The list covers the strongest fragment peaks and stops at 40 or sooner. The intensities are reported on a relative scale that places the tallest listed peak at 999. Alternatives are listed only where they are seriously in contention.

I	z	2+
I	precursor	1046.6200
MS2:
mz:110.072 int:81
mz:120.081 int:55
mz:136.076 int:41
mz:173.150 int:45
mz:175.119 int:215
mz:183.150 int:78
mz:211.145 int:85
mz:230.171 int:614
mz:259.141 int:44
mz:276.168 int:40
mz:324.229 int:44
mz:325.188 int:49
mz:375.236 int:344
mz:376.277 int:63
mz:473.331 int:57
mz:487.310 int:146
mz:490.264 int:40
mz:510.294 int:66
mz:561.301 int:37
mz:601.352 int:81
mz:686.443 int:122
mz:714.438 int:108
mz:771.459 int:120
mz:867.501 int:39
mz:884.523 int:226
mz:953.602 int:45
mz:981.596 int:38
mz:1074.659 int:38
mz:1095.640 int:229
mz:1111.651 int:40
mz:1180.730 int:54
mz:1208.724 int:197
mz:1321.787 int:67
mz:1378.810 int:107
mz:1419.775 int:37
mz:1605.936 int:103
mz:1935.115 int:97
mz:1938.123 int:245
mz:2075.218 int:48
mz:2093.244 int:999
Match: K[+229.1629]EGGLGPLNIPLLADVTR
Estimated probability: 75%
Other contenders: [+229.1629]-KEGGLGPLNIPLLADVTR, probability 25%
Positional isomers that this scan does not fully resolve.
Source protein: Peroxiredoxin-2 (PRDX2, P32119)
Annotation (first sequence): 175.119: y1, 183.150: int. PL-CO, 211.145: int. PL, 230.171: tag ion, 259.141: y2-NH3, 276.168: y2, 324.229: int. IPL, 325.188: int. PLN, 375.236: y3, 487.310: b2, 490.264: y4, 510.294: int. PLLAD, 561.301: y5, 601.352: b4, 686.443: a5, 714.438: b5, 771.459: b6, 867.501: y8-NH3, 884.523: y8, 953.602: a8, 981.596: b8, 1095.640: b9, 1111.651: y10, 1180.730: a10, 1208.724: b10, 1321.787: y12, 1378.810: y13, 1605.936: y16

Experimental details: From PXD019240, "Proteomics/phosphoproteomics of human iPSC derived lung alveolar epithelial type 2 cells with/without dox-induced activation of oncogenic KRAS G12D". The sample was taken from Homo sapiens. Conditions of this sample: strain: iPSC line with NKX2-1 GFP and SFTPC tdTomato reporters; material: iPSC-derived alveolar epithelial type 2 cells; genotype: doxycycline-inducible KRAS G12D in AAVS1; extract: whole proteome; tmt mix: doxycycline vs vehicle. Digestion protease: trypsin. Data acquired on Q Exactive HF-X. The peak lists were processed by MaxQuant, which moves fragments of known charge to their 1+ m/z.